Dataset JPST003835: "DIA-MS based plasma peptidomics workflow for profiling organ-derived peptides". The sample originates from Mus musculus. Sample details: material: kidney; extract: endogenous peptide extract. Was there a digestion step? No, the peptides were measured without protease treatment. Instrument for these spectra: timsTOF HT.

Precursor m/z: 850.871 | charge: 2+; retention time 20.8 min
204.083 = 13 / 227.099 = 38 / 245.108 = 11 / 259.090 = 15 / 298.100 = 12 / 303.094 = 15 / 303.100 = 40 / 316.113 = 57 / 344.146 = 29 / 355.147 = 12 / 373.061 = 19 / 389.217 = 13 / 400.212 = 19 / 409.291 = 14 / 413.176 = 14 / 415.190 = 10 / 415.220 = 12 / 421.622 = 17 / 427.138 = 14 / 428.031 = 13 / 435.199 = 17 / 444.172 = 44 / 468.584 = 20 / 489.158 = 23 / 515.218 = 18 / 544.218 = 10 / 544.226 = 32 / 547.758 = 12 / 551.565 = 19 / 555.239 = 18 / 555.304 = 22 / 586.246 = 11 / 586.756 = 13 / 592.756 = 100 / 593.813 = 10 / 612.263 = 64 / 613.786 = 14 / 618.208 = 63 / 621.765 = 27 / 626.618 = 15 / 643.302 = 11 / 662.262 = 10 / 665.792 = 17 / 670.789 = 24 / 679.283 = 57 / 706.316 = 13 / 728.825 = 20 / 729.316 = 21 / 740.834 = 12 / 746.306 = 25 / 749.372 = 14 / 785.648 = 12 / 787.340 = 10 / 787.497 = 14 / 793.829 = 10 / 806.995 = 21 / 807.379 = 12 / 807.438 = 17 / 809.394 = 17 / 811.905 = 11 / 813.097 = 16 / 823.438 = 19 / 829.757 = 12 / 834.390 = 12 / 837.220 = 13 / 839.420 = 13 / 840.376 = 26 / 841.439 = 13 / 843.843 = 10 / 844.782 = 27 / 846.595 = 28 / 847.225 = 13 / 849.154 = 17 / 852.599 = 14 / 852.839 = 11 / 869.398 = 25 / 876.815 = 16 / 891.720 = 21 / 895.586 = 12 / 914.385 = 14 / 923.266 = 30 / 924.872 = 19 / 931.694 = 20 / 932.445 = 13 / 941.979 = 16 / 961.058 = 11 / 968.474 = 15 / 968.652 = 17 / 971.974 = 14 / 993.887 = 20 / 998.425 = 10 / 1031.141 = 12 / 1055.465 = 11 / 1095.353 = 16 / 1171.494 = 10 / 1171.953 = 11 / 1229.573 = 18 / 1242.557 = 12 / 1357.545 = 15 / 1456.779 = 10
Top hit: [Acetyl]-MEGEEKPAQEADVEP - high, 99%
Monoisotopic mass: 1699.7247 Da
Backbone bonds with an ion: 9 of 14
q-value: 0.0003
Stretches of unproven order: M1-E2, G3-E4, P7-A8, Q9-E10, E14-P15
Fragment matches:
mz,ion
245.108,y2+
787.340,y7+
303.100,b2+
489.158,b4+
618.208,b5+
746.306,b6+
914.385,b8+
1171.494,b10+
586.246,b10++
621.765,b11++
1357.545,b12+
679.283,b12++
728.825,b13++
227.099,y2-H2O+
840.376,y8-H2O+
413.176,b7-H2O++
298.100,int EGE-H2O
316.113,int EGE
344.146,int DVE
444.172,int QEAD
612.263,int PAQEAD